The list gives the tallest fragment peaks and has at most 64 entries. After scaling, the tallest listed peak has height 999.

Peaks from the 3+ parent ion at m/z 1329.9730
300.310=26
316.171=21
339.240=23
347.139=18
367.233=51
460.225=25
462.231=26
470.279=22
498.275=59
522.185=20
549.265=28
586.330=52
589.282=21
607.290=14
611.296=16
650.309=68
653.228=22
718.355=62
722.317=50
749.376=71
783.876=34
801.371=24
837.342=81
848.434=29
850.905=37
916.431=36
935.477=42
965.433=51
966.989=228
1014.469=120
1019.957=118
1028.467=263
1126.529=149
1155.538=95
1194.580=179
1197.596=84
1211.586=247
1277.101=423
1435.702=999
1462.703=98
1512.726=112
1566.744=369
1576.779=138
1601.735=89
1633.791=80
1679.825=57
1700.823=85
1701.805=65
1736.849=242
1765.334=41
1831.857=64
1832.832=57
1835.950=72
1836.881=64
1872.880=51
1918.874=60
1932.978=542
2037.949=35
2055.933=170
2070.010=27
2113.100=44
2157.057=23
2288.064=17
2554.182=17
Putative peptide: ALMGSFDDKVEDHGVVMSHPVGIMPGSASTSVVTSSEAR
Conf.: high, 99%
Chemical formula: C168H271N47O59S3
Theoretical neutral mass: 3986.8812 Da
Mass error: +4.0 ppm
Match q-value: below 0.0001
Source protein: Nuclear receptor corepressor 1 (Ncor1, Q60974)
Location: 2284-2322
Observed mass: 3986.897 Da
Fragment ions:
1435.702: y15
1932.978: y20
1277.101: b24^2
1566.744: y16
1028.467: b19^2
1211.586: b23^2
1736.849: y18
966.989: y20^2
1194.580: y12
2055.933: b19
1126.529: b21^2
1019.957: b19-NH3^2
1462.703: y29^2
1601.735: b15
1700.823: b16
837.342: b8
1633.791: y32^2
1835.950: y19
749.376: y7
650.309: y6
1831.857: b17
1836.881: y36^2
718.355: y15^2
1918.874: b18
498.275: internal-PVGIM
1679.825: y17
965.433: b9
367.233: internal-PVGI
722.317: b7
935.477: y9
850.905: b16^2
916.431: b17^2
2037.949: b19-H2O
783.876: y16^2
848.434: y8
549.265: y5
2070.010: y21
462.231: y4
460.225: b5
801.371: b15^2
2157.057: y22
316.171: b3
589.282: b6-H2O
2288.064: y23
607.290: b6

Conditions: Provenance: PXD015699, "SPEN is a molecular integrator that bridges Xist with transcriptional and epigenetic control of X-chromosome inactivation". Sample organism: Mus musculus. Sample details: material: nuclear extract; extract: GFP-trap immunoprecipitate. The protein sample was treated with trypsin for digestion. Fragmentation by HCD; spectra measured on Q Exactive HF-X.